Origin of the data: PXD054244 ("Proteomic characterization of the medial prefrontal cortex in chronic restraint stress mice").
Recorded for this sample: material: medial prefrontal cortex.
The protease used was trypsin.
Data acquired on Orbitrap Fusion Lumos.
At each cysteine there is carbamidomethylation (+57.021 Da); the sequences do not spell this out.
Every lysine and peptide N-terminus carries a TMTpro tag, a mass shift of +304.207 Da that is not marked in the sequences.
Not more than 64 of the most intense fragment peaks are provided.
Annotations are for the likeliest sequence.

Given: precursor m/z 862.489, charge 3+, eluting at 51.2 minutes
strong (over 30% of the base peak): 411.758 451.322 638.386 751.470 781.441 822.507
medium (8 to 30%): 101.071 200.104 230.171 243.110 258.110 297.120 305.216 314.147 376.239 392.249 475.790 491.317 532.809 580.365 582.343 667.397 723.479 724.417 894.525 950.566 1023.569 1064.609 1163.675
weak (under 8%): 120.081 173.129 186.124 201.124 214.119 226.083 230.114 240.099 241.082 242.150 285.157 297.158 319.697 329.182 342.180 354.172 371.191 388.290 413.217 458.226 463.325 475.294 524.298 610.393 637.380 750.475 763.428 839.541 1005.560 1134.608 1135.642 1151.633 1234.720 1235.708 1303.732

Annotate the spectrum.
* 451.322 = y1 +K
* 580.365 = y2 +E
* 667.397 = y3 +S
* 724.417 = y4 +G
* 781.441 = y5 +G
* 894.525 = y6 +L
* 1023.569 = y7 +E
* 1151.633 = y8 +Q
* 392.249 = b1 +S
* 491.317 = b2 +V
* 638.386 = b3 +F
* 751.470 = b4 +I
* 822.507 = b5 +A
* 950.566 = b6 +Q
* 1064.609 = b7 +N
* 1163.675 = b8 +V
* 1234.720 = b9 +A
* 763.428 = y5-H2O
* 1005.560 = y7-H2O
* 1134.608 = y8-NH3
* 1303.732 = b10-H2O
* 463.325 = a2
* 610.393 = a3
* 723.479 = a4
* 173.129 = SL-CO internal
* 186.124 = NV-CO internal
* 200.104 = AQ internal
* 201.124 = SL internal
* 214.119 = NV internal
* 230.114 = QE-CO internal
* 240.099 = QE-H2O internal
* 242.150 = LQ internal
* 243.110 = QN internal
* 258.110 = QE internal
* 285.157 = NVA internal
* 314.147 = AQN internal
* 329.182 = SLQ internal
* 342.180 = QNV internal
* 371.191 = LQE internal
* 413.217 = AQNV internal
* 458.226 = SLQE internal
* 101.071 = immonium Q
* 120.081 = immonium F
* 305.216 = intact tag

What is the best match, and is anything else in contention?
{"SVFIAQNVASLQELGGSEK": "confident"}

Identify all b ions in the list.
b1, b2, b3, b4, b5, b6, b7, b8 and b9.

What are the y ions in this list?
y1, y2, y3, y4, y5, y6, y7 and y8.